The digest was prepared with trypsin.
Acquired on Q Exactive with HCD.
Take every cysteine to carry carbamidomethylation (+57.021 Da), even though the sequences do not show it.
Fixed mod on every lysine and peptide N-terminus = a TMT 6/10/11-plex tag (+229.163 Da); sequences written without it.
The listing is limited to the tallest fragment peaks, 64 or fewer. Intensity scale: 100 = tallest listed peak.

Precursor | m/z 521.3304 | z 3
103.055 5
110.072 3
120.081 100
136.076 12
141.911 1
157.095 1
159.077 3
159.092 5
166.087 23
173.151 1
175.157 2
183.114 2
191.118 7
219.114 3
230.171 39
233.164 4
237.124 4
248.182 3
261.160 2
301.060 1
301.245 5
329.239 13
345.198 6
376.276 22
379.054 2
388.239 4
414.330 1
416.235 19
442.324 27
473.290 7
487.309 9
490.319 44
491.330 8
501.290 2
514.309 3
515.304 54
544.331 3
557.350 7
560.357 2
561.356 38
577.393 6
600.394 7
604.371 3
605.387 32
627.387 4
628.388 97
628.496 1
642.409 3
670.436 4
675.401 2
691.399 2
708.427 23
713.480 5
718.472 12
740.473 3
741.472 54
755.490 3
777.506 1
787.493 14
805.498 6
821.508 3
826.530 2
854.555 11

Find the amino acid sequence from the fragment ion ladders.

The neutral mass of the precursor (m/z 521.3304, 3+) is 1560.969 Da.

Reading the y ions from the C-terminus, with water plus a proton (19.018) as the start:
y1 376.276: +357.258 = K(+229.16)
y2 490.319: +114.043 = N
y3 561.356: +71.037 = A
y4 708.427: +147.071 = F
y5 821.508: +113.081 = L/I
Gap between the last y ion and the whole peptide (MH+): 740.47 = an unresolved gap

b series, read from the N-terminus, starting from a proton (1.007):
b1 345.198: +344.191 = D with the terminal +229.16
b2 416.235: +71.037 = A
b3 515.304: +99.069 = V
b4 628.388: +113.084 = L/I
b5 741.472: +113.084 = L/I
b6 854.555: +113.083 = L/I

So the match is DAVLLLFANK, and its mass works out to 1560.965 Da. Caveat: nothing in these steps tells L from I.

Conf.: secure, 99%
Peak identities: 376.276 = y1+, 490.319 = y2+, 561.356 = y3+, 708.427 = y4+, 821.508 = y5+, 345.198 = b1+, 416.235 = b2+, 515.304 = b3+, 628.388 = b4+, 741.472 = b5+, 854.555 = b6+, 473.290 = y2-NH3+, 544.331 = y3-NH3+, 691.399 = y4-NH3+, 388.239 = a2+, 487.309 = a3+, 600.394 = a4+, 713.480 = a5+, 191.118 = FA-CO internal, 219.114 = FA internal, 233.164 = LF-CO internal, 261.160 = LF internal, 120.081 = immonium F, 230.171 = cleaved tag